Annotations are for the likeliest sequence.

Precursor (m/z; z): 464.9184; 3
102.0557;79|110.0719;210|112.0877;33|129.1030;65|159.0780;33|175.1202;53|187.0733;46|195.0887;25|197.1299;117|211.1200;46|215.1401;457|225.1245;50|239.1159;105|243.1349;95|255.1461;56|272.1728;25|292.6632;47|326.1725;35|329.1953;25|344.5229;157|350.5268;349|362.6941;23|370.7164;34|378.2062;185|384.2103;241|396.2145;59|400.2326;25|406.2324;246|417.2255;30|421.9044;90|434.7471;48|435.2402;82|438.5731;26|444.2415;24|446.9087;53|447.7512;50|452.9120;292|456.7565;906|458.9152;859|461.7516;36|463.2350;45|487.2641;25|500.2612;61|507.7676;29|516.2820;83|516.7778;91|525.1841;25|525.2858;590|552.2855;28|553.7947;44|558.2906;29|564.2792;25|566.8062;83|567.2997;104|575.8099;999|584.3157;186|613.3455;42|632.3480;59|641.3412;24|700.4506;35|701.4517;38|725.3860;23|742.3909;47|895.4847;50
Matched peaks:
102.0557 a1+
110.0719 imm H
112.0877 imm R-NH3
175.1202 y1+
211.1200 internal-TH-CO
215.1401 a2+
225.1245 b2-H2O+
239.1159 internal-TH
243.1349 b2+
255.1461 y2-NH3+
272.1728 y2+
292.6632 y6++
326.1725 b3-H2O+
329.1953 internal-TAR
350.5268 y10+++
370.7164 y7++
384.2103 y11+++
396.2145 b7-H2O++
400.2326 y4+
406.2324 y8++
421.9044 y12+++
447.7512 y9-H2O++
456.7565 y9++
458.9152 parent-H2O+++
463.2350 b4-H2O+
487.2641 y5+
516.2820 y10-H2O++
516.7778 y10-NH3++
525.2858 y10++
552.2855 b11-H2O++
564.2792 b5-H2O+
566.8062 y11-H2O++
575.8099 y11++
584.3157 y6+
632.3480 y12++
895.4847 y9-NH3+
Sequence: ELTHTARPSGAPR [near certain]
Theoretical neutral mass: 1391.7270 Da
Precursor error: +4.6 ppm
Intensity explained: 79%
Backbone bonds with an ion: 11 of 12
Neutral mass: 1391.733 Da
Residues whose order the peaks leave open: G10-A11

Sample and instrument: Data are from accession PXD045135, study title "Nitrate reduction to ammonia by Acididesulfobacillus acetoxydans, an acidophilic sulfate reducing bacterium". Species: Acididesulfobacillus acetoxydans. Recorded for this sample: strain: DSM 29876; material: cells; medium: anoxic basal medium with glycerol and yeast extract; time: mid-exponential phase; treatment: nitrate as electron acceptor (20 mM nitrate). Protein digestion was performed with trypsin. Fragmentation was carried out by HCD, with Orbitrap Exploris 480 as the instrument.